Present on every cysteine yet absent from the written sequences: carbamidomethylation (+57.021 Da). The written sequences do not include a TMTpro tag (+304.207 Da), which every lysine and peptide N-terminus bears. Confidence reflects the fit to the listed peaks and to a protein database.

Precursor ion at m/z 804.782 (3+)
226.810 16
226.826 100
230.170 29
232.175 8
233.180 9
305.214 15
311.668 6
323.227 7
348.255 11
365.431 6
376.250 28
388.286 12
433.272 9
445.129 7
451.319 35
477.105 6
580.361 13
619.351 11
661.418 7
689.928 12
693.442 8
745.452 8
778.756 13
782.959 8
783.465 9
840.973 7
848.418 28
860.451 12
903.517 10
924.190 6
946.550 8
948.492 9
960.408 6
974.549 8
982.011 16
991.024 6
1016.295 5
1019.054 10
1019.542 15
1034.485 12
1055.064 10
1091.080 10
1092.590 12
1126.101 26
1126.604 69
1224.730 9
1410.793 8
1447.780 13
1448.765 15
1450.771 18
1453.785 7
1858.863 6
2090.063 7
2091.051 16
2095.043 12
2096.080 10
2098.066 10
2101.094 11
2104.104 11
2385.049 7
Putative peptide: AGWNDADKN(-17.03)GVLEK
Confidence: 70%
Other contenders: none found
Precursor neutral mass: 2411.324 Da
Identified fragments:
226.810 16 ?
226.826 100 ?
230.170 29 ?
232.175 8 ?
233.180 9 ?
305.214 15 cleaved tag
311.668 6 ?
323.227 7 ?
348.255 11 a1+
365.431 6 ?
376.250 28 b1+
388.286 12 ?
433.272 9 b2+
445.129 7 ?
451.319 35 y1+
477.105 6 ?
580.361 13 y2+
619.351 11 b3+
661.418 7 ?
689.928 12 y7++
693.442 8 y3+
745.452 8 ?
778.756 13 ?
782.959 8 y9++
783.465 9 y9++ 13C
840.973 7 ?
848.418 28 b5+
860.451 12 b11++
903.517 10 ?
924.190 6 ?
946.550 8 y6+
948.492 9 ?
960.408 6 ?
974.549 8 ?
982.011 16 ?
991.024 6 ?
1016.295 5 ?
1019.054 10 y13++
1019.542 15 ?
1034.485 12 b7+
1055.064 10 ?
1091.080 10 ?
1092.590 12 ?
1126.101 26 ?
1126.604 69 ?
1224.730 9 ?
1410.793 8 ?
1447.780 13 ?
1448.765 15 b8-H2O+
1450.771 18 ?
1453.785 7 ?
1858.863 6 ?
2090.063 7 ?
2091.051 16 ?
2095.043 12 ?
2096.080 10 ?
2098.066 10 ?
2101.094 11 ?
2104.104 11 ?
2385.049 7 ?

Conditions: The digestion used trypsin. The instrument in this experiment was Orbitrap Fusion Lumos.